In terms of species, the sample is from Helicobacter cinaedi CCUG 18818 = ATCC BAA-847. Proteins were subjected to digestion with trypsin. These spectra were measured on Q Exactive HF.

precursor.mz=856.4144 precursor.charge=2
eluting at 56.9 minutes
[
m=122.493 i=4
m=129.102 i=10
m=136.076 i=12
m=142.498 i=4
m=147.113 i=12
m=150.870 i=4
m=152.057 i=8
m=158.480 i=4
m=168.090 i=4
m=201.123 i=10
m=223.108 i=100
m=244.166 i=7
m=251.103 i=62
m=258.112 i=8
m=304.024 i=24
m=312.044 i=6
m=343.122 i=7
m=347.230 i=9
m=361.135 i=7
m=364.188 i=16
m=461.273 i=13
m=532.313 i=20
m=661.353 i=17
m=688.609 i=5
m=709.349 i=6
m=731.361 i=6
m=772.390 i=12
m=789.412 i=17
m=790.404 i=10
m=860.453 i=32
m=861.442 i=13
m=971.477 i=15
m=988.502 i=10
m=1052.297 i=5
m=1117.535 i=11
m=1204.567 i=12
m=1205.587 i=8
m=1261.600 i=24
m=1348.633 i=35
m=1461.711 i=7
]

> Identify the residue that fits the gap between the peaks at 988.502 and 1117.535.
Gap of 129.033 observed, consistent with residue mass 129.043 for glutamate (E).

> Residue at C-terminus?
Lysine (K)

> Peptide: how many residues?
16 residues long.

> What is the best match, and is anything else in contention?
SYLSGSEQAQEANSLK
Confidence in the match: secure, 99%

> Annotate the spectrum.
a2 223.108, b2 251.103, y13 1348.633, y8 860.453, y12 1261.600, y5 532.313, y6 661.353, y7 789.412, b3 364.188, y9-NH3 971.477, y4 461.273, y1 147.113, y11 1204.567, y7-NH3 772.390, imm. Y 136.076, y10 1117.535, y1-H2O 129.102, y9 988.502, internal LS 201.123, y3 347.230, y14 1461.711, internal SGSE 361.135, y14++ 731.361